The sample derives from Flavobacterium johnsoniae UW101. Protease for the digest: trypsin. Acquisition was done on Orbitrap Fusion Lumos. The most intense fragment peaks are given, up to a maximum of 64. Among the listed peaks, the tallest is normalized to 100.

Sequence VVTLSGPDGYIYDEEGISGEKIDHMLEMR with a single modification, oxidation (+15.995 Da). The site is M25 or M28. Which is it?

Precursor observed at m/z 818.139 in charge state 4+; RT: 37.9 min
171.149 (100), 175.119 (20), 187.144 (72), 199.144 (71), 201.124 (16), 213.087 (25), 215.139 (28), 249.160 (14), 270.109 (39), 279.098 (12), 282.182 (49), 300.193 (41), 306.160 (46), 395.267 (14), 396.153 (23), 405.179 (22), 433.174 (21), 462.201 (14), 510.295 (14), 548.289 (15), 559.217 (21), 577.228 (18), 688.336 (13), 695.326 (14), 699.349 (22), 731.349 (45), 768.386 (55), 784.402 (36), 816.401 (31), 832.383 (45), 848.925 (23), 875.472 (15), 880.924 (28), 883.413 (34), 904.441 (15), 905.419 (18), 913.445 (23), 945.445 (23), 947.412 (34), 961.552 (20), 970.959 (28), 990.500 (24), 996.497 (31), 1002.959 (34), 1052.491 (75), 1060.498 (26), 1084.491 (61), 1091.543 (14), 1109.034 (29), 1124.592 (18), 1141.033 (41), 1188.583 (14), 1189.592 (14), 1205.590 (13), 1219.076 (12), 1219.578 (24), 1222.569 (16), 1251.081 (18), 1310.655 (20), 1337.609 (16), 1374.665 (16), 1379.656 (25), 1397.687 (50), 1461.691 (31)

The observation of y2 at 306.160 and y4 at 548.289 is consistent with M25 and inconsistent with M28. The modification is assigned to M25: VVTLSGPDGYIYDEEGISGEKIDHM(ox)LEMR.

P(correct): 95%
Annotated peaks: 171.149 [a2]; 175.119 [y1]; 187.144 [int(TL-CO)]; 199.144 [b2]; 201.124 [int(VT)]; 213.087 [int(PD)]; 215.139 [int(TL)]; 270.109 [int(GPD)]; 279.098 [int(YD)]; 282.182 [b3-H2O]; 300.193 [b3]; 306.160 [y2]; 395.267 [b4-H2O]; 433.174 [int(PDGY)]; 548.289 [y4]; 695.326 [y5]; 699.349 [y12-CH4SO++]; 731.349 [y12++]; 768.386 [y6-CH4SO]; 784.402 [y14-CH4SO++]; 816.401 [y14++]; 832.383 [y6]; 848.925 [y15-CH4SO++]; 880.924 [y15++]; 883.413 [y7-CH4SO]; 913.445 [y16-CH4SO++]; 945.445 [y16++]; 947.412 [y7]; 970.959 [y17-CH4SO++]; 996.497 [y8-CH4SO]; 1002.959 [y17++]; 1052.491 [y18-CH4SO++]; 1060.498 [y8]; 1084.491 [y18++]; 1109.034 [y19-CH4SO++]; 1124.592 [y9-CH4SO]; 1141.033 [y19++]; 1188.583 [y9]; 1189.592 [y9 iso1]; 1219.076 [y21-CH4SO++]; 1219.578 [y21-CH4SO++ iso1]; 1222.569 [y20++]; 1251.081 [y21++]; 1310.655 [y11-CH4SO]; 1374.665 [y11]; 1397.687 [y12-CH4SO]; 1461.691 [y12]